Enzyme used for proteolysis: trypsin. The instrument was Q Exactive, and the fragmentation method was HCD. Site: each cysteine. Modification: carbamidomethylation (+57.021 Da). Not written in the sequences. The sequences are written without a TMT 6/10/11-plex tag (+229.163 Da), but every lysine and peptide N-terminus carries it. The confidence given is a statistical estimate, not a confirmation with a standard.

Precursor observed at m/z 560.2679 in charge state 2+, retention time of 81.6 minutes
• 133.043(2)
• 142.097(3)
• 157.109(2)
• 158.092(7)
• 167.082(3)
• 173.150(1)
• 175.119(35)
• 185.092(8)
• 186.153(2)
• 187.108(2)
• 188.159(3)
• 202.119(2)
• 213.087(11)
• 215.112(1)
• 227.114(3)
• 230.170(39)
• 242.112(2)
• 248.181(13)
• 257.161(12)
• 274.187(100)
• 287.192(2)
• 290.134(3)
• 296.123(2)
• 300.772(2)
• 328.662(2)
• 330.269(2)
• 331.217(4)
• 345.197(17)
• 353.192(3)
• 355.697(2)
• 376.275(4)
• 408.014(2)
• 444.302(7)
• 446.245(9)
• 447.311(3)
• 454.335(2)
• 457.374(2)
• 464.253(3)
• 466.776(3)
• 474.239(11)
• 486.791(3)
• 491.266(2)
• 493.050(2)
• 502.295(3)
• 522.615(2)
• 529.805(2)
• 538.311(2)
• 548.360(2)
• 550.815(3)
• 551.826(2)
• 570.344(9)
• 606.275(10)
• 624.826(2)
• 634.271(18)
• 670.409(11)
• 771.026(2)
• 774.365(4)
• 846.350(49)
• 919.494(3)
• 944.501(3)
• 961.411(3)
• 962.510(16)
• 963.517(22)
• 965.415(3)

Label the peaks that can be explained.
175.12 = y1 +R, 274.19 = y2 +V, 345.20 = b1 +D, 474.24 = b2 +E, 634.27 = b3 +C, 846.35 = b5 +PD, 157.11 = y1-H2O, 158.09 = y1-NH3, 257.16 = y2-NH3, 446.25 = a2, 606.28 = a3, 185.09 = int(PD-CO), 213.09 = int(PD), 133.04 = imm. C(cam), 230.17 = tag ion

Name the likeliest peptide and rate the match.
  DECPDVR | 90%

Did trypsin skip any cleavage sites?
No site was missed.

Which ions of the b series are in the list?
b1, b2, b3 and b5.

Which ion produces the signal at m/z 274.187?
It is y2 at m/z 274.187: the last 2 residues (VR), charge 1+.